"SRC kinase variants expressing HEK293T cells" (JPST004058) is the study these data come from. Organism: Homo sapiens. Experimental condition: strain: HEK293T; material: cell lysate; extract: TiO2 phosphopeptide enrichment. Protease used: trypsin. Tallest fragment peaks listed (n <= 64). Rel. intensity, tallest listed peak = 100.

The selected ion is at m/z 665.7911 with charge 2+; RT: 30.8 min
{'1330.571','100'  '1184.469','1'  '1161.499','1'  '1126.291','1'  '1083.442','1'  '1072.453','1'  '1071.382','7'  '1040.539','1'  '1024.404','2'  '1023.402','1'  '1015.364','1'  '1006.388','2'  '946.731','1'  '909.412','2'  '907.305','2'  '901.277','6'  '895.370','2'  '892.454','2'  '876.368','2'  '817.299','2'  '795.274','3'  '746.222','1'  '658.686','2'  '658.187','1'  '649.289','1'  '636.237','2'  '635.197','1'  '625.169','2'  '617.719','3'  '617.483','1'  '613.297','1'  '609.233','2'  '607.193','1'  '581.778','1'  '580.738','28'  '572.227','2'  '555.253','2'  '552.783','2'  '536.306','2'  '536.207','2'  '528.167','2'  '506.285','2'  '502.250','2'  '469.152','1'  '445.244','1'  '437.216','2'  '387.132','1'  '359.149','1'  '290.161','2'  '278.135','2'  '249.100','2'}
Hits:
* GIHEY[Phospho]DFEIK (99%)
Elemental formula: C58H84N13O21P; Intensity explained: 70%; Bonds covered: 6 of 9; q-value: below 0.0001; Species: Homo sapiens; Precursor neutral mass: 1329.568 Da
Ions assigned: b3-H2O 290.16, b4 437.22, y4 536.31, y8-NH3^2 572.23, y8^2 580.74, int(HEY[Phospho]D) 625.17, b6 795.27, y7-NH3 1006.39, y7 1023.40, y7 13C 1024.40, b8 1071.38, b9 1184.47, parent 1330.57